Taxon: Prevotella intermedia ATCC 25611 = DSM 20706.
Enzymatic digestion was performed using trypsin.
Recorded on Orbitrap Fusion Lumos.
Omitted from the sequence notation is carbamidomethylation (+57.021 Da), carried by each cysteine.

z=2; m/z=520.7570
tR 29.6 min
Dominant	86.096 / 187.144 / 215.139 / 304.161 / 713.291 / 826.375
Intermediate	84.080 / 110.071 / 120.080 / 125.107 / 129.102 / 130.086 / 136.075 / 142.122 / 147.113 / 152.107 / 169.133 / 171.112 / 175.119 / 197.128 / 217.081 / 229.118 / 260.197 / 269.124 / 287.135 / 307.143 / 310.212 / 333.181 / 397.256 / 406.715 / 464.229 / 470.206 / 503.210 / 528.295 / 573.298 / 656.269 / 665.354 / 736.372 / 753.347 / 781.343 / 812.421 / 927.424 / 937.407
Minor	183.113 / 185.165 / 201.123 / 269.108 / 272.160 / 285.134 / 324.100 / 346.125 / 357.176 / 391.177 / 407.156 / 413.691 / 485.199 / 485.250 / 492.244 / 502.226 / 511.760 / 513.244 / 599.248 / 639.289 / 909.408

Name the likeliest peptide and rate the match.
LTLGGEYCK
Probability: 0.99

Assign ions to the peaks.
y1+ 147.113; y2+ 307.143; y3+ 470.206; y4+ 599.248; y5+ 656.269; y6+ 713.291; y7+ 826.375; y7++ 413.691; y8+ 927.424; b2+ 215.139; y1-H2O+ 129.102; y1-NH3+ 130.086; y8-H2O+ 909.408; b2-H2O+ 197.128; b3-H2O+ 310.212; a2+ 187.144; internal LG 171.112; internal TLG 272.160; internal YC 324.100; internal LGGE 357.176; internal GGEY 407.156; imm. K-NH3 84.080; imm. L/I 86.096; imm. Y 136.075
Likely interfering peptide: LDFHMHIK (2+), giving b2+ 229.118; y2+ 260.197; y3+ 397.256; b4+ 513.244; y4+ 528.295; y5+ 665.354; b6+ 781.343; y6+ 812.421